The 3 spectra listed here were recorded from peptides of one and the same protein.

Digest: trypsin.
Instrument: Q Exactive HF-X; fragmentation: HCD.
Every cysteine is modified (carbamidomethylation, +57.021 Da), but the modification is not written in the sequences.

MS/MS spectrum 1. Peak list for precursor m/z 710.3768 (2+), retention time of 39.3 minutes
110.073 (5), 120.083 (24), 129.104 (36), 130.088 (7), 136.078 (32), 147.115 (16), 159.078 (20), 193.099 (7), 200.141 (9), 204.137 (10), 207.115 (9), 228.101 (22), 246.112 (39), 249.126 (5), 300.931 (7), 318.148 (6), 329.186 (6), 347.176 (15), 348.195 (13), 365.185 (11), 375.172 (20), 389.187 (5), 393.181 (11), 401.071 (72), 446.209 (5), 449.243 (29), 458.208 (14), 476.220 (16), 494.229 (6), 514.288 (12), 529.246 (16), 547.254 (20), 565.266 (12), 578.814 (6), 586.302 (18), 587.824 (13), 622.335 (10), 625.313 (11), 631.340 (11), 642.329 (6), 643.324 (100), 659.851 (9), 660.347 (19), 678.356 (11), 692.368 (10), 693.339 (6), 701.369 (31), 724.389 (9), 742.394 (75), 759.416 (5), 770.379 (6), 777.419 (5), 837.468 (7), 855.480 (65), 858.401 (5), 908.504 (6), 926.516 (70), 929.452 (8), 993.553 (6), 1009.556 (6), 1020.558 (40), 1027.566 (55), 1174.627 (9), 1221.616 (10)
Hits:
1) TGSFTALVGHTGSGK - confident, 99%
Peak assignments: 110.073 (immonium H), 120.083 (immonium F), 129.104 (y1-H2O), 130.088 (y1-NH3), 147.115 (y1), 159.078 (b2), 204.137 (y2), 228.101 (b3-H2O), 246.112 (b3), 249.126 (internal FT), 348.195 (y4), 365.185 (a4), 375.172 (b4-H2O), 393.181 (b4), 449.243 (y5), 476.220 (b5-H2O), 494.229 (b5), 514.288 (y11²⁺), 547.254 (b6-H2O), 565.266 (b6), 578.814 (y12-H2O²⁺), 586.302 (y6), 587.824 (y12²⁺), 622.335 (y13-H2O²⁺), 625.313 (y7-H2O), 631.340 (y13²⁺), 643.324 (y7), 659.851 (y14²⁺), 660.347 (b7-H2O), 678.356 (b7), 701.369 (p-H2O²⁺), 724.389 (y8-H2O), 742.394 (y8), 759.416 (b8-H2O), 777.419 (b8), 837.468 (y9-H2O), 855.480 (y9), 908.504 (y10-H2O), 926.516 (y10), 1009.556 (y11-H2O), 1027.566 (y11), 1174.627 (y12)

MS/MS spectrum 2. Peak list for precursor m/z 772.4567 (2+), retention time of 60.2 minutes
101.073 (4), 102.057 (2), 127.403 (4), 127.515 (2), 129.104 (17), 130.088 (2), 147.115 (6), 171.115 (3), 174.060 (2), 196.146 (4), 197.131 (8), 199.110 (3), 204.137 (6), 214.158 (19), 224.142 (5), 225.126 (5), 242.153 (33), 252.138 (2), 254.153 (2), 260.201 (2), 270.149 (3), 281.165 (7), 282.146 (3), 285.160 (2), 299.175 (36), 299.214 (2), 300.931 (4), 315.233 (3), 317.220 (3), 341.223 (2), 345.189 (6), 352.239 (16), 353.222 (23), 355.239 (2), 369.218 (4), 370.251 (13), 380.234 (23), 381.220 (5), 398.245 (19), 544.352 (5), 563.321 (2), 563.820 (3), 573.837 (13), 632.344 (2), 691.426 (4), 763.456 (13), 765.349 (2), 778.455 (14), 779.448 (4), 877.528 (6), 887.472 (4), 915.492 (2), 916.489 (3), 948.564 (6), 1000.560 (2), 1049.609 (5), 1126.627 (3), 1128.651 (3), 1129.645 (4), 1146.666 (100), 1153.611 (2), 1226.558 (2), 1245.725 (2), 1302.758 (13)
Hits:
1) QLGVPTAVSFGNLLK - confident, 99%
Peak assignments: 101.073 (a1), 129.104 (y1-H2O), 130.088 (y1-NH3), 147.115 (y1), 171.115 (internal LG), 197.131 (internal VP), 199.110 (internal PT), 214.158 (a2), 224.142 (b2-H2O), 225.126 (b2-NH3), 242.153 (b2), 252.138 (internal PTA-H2O), 254.153 (internal GVP), 260.201 (y2), 270.149 (internal PTA), 281.165 (b3-H2O), 282.146 (b3-NH3), 285.160 (internal GNL), 299.175 (b3), 341.223 (internal NLL), 369.218 (internal VPTA), 370.251 (a4), 380.234 (b4-H2O), 381.220 (b4-NH3), 398.245 (b4), 544.352 (y5), 573.837 (y11²⁺), 691.426 (y6), 763.456 (p-H2O²⁺), 778.455 (y7), 877.528 (y8), 948.564 (y9), 1000.560 (b10), 1049.609 (y10), 1128.651 (y11-H2O), 1129.645 (y11-NH3), 1146.666 (y11), 1153.611 (b12-H2O), 1245.725 (y12), 1302.758 (y13)

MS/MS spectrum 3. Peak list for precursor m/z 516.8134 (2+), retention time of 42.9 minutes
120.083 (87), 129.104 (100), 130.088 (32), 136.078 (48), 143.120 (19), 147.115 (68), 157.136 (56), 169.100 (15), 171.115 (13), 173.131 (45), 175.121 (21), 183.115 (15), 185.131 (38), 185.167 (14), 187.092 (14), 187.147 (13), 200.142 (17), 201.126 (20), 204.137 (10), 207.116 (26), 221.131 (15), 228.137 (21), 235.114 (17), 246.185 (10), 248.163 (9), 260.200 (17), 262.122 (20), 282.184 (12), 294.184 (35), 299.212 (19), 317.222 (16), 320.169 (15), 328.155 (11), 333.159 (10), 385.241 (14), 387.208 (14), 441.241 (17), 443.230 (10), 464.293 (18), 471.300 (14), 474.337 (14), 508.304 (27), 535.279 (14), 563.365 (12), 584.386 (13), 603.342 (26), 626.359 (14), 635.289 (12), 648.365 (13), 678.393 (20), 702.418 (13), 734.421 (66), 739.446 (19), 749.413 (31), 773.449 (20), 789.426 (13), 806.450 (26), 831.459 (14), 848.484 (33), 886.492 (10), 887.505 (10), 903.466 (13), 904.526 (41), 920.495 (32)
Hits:
1) KGLPTEIFK - confident, 99%
Peak assignments: 120.083 (immonium F), 129.104 (y1-H2O), 130.088 (y1-NH3), 147.115 (y1), 169.100 (b2-NH3), 282.184 (b3-NH3), 294.184 (y2), 299.212 (b3), 328.155 (internal PTE), 441.241 (internal LPTE), 508.304 (p-NH3²⁺), 626.359 (b6), 734.421 (y6), 739.446 (b7), 887.505 (y8-NH3), 904.526 (y8)
Probable second peptide in the scan: AIVTLTAESK, 2+, precursor 516.81. Ions: 185.131 (b2), 535.279 (y5), 648.365 (y6), 749.413 (y7), 848.484 (y8)

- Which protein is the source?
  Energy-coupling factor transporter ATP-binding protein EcfA2 (RAK27_12345, A0AAW9JVX3, Carnobacterium maltaromaticum).

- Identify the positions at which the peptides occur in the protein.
  TGSFTALVGHTGSGK (32-46), KGLPTEIFK (227-235), QLGVPTAVSFGNLLK (244-258).

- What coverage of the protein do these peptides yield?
  39 out of 293 residues (13%).